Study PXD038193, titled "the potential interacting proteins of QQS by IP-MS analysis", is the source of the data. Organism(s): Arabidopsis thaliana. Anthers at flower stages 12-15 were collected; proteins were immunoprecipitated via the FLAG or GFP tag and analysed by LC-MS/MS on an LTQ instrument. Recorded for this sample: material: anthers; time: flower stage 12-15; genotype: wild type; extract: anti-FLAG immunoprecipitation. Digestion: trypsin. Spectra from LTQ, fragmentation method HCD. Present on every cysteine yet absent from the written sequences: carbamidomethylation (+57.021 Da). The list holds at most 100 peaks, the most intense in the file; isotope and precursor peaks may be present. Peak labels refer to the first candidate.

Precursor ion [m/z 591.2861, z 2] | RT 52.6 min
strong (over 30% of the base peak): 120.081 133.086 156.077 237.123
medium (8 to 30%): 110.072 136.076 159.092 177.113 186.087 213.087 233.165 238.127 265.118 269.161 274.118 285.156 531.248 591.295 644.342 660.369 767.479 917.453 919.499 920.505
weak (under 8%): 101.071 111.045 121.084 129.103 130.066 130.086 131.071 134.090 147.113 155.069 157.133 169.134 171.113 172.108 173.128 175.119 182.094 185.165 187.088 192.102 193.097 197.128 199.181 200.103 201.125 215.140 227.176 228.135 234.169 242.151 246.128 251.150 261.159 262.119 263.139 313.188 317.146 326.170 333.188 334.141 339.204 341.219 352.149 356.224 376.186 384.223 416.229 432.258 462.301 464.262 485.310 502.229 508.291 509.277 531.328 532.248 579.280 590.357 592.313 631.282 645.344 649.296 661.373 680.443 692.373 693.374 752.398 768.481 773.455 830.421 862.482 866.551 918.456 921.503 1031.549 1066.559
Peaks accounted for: 110.072 imm. H, 120.081 imm. F, 121.084 imm. F M+1, 136.076 imm. Y, 156.077 y1+, 159.092 imm. W, 233.165 FL-CO internal, 234.169 FL-CO internal M+1, 237.123 a2+, 238.127 a2+ M+1, 251.150 y2-H2O+, 261.159 FL internal, 265.118 b2+, 269.161 y2+, 274.118 SW internal, 334.141 b3-H2O+, 352.149 b3+, 376.186 IDF internal, 416.229 y3+, 502.229 SWID internal, 644.342 y5+, 645.344 y5+ M+1, 830.421 y6+, 917.453 y7+, 918.456 y7+ M+1
Best match: TYSWIDFLH (very strong)
Mods: none
Molecular formula: C58H76N12O15
Precursor error: +2.0 ppm
Matched intensity: 47%
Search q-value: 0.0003
Observed mass: 1180.558 Da
Termini: one end was not made by the enzyme
Order not shown by the fragments: T1-Y2, I5-D6